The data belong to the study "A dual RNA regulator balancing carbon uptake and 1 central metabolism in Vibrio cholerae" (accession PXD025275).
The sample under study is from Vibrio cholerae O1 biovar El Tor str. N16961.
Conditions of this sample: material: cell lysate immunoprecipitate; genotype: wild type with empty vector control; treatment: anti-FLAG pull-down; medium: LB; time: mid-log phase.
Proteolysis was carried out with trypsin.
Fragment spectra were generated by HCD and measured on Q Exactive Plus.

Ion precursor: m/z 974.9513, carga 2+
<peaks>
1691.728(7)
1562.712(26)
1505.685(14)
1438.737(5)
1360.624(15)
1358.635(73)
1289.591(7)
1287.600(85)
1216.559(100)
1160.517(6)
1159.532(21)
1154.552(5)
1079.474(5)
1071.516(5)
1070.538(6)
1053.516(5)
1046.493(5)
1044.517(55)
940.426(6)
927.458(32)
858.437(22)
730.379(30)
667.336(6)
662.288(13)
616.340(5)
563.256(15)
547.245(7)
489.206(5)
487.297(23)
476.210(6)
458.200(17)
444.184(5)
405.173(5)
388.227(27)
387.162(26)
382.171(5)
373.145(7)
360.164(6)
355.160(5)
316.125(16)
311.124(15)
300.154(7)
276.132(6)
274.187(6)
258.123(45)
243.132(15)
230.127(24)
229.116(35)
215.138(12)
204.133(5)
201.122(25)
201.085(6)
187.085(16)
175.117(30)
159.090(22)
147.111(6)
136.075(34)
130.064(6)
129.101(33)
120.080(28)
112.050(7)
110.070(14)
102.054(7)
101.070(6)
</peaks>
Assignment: AWEGFAAGDWQNEVNVR (almost certain, 99%)
Theoretical neutral mass: 1947.8864 Da | Matched intensity: 69% | Bond coverage: 15 of 16 | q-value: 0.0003 | Source protein: Formate acetyltransferase (VC_1866, Q9KQY1) | Position in protein: 37-53 | Neutral mass: 1947.888 Da | Order not fixed by the main ion series: A1-W2
Peaks accounted for: 101.070 imm. Q; 102.054 imm. E; 120.080 imm. F; 159.090 imm. W; 175.117 y1; 201.122 int(EV-CO); 229.116 int(EV); 230.127 a2; 258.123 b2; 274.187 y2; 276.132 int(GFA); 316.125 int(WE); 373.145 int(WEG); 387.162 b3; 388.227 y3; 405.173 int(EGFA); 444.184 b4; 487.297 y4; 616.340 y5; 662.288 b6; 730.379 y6; 858.437 y7; 1044.517 y8; 1159.532 y9; 1216.559 y10; 1287.600 y11; 1358.635 y12; 1505.685 y13; 1562.712 y14